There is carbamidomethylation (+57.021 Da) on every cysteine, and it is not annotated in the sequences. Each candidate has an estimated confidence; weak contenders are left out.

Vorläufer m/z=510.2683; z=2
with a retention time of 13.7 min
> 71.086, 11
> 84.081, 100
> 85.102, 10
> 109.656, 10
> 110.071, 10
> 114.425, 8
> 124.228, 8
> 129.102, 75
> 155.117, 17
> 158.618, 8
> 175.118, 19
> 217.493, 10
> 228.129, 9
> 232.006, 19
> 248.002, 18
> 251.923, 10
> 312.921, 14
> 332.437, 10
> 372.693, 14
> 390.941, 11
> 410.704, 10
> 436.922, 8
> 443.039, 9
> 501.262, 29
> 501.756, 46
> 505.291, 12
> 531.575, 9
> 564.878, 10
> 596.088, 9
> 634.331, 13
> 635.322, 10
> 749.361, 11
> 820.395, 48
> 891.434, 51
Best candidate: KAADEAKMR
Conf.: 0.99
Modified residues: none | Chemical formula: C41H74N14O14S | Calculated monoisotopic mass: 1018.5230 Da | Error: -0.9 ppm | Share of listed intensity explained: 51% | Bond coverage: 6 of 8 | Precursor neutral mass: 1018.522 Da | Order not shown by the fragments: A6-M8
Marked peaks: 84.081 = immonium K-NH3 | 175.118 = y1 | 410.704 = y7^2 | 501.262 = precursor-H2O^2 | 501.756 = precursor-NH3^2 | 505.291 = y4 | 634.331 = y5 | 749.361 = y6 | 820.395 = y7 | 891.434 = y8

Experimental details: Species listed for the study: Homo sapiens and Mus musculus. Cleaved with trypsin. Mass spectrometer used: Q Exactive.